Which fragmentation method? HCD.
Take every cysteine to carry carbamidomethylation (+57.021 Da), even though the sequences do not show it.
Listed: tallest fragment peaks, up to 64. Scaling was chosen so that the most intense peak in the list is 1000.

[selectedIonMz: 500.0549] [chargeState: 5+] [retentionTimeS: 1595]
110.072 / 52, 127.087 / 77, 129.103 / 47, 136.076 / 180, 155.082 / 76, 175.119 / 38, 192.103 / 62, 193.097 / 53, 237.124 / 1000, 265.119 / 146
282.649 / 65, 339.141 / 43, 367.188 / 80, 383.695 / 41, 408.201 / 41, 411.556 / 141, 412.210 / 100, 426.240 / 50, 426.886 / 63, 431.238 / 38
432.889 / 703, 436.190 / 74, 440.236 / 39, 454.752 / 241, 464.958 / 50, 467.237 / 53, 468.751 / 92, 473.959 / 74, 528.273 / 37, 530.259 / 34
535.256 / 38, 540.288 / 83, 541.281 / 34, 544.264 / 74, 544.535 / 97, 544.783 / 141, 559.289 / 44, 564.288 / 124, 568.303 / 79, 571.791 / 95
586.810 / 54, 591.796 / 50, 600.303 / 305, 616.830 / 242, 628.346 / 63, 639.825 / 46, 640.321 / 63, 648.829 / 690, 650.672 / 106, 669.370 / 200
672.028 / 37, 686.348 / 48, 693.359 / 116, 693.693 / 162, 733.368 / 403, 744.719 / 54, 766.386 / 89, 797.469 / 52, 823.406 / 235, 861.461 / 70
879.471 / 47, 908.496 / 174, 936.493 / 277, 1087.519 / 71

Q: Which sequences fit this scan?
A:
1) TYGPQTRPEGIPGSGHKPNSM(+15.99)LR, probability 0.99

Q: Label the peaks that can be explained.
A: imm. H (110.072) | int GP-CO (127.087) | imm. Y (136.076) | int GP (155.082) | y1 (175.119) | a2 (237.124) | b2 (265.119) | int GSGH (339.141) | y6++ (367.188) | y7++ (431.238) | y12+++ (432.889) | y9++ (528.273) | b10-H2O++ (535.256) | b10++ (544.264) | int PGSGHK (564.288) | y11-CH4SO++ (568.303) | y10++ (571.791) | b11-H2O++ (591.796) | y11++ (600.303) | y12-CH4SO++ (616.830) | y12-H2O++ (639.825) | b12-H2O++ (640.321) | y12++ (648.829) | y18+++ (650.672) | y6-CH4SO (669.370) | y19+++ (693.359) | y19+++ M+1 (693.693) | y6 (733.368) | y21+++ (744.719) | y7-CH4SO (797.469) | y7 (861.461) | b10 (1087.519)

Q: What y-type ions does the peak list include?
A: y1, y6, y7, y9, y10, y11, y12, y18, y19 and y21.